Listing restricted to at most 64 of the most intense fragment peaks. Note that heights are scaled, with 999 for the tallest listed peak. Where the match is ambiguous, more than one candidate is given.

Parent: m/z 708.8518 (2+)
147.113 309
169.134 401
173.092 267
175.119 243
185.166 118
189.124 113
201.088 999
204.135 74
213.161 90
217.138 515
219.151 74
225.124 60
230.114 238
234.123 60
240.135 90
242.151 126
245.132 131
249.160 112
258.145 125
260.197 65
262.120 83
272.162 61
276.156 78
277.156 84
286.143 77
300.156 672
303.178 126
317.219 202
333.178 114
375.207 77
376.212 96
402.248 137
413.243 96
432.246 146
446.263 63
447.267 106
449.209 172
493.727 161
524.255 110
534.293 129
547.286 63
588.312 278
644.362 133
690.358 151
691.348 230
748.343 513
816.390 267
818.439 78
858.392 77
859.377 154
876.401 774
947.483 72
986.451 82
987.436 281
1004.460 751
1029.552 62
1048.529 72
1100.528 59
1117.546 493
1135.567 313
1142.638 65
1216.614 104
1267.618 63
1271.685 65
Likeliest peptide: AEVLQQC(+57.02)GEVQR (almost certain, 99%)
Mods: carbamidomethylation on C7
Chemical formula: C57H97N19O21S
Bond coverage: 9 of 11
Protein's organism: Bombyx mori
Order not fixed by the main ion series: A1-E2, G8-E9
Fragment assignments:
* 173.092 = a2
* 175.119 = y1
* 185.166 = int VL-CO
* 201.088 = b2
* 213.161 = int VL
* 242.151 = int LQ
* 272.162 = a3
* 286.143 = int GEV
* 300.156 = b3
* 303.178 = y2
* 402.248 = y3
* 413.243 = b4
* 493.727 = y8-H2O^2+
* 588.312 = y5
* 748.343 = y6
* 858.392 = y7-H2O
* 859.377 = y7-NH3
* 876.401 = y7
* 986.451 = y8-H2O
* 987.436 = y8-NH3
* 1004.460 = y8
* 1100.528 = y9-NH3
* 1117.546 = y9
* 1216.614 = y10

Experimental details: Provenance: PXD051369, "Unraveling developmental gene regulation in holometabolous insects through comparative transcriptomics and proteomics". Source species: Bombyx mori. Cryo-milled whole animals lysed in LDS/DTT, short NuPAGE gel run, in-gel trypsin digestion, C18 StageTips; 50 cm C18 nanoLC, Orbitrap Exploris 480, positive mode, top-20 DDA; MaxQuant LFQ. Cleaved with trypsin. Which instrument and fragmentation? Orbitrap Exploris 480 and HCD.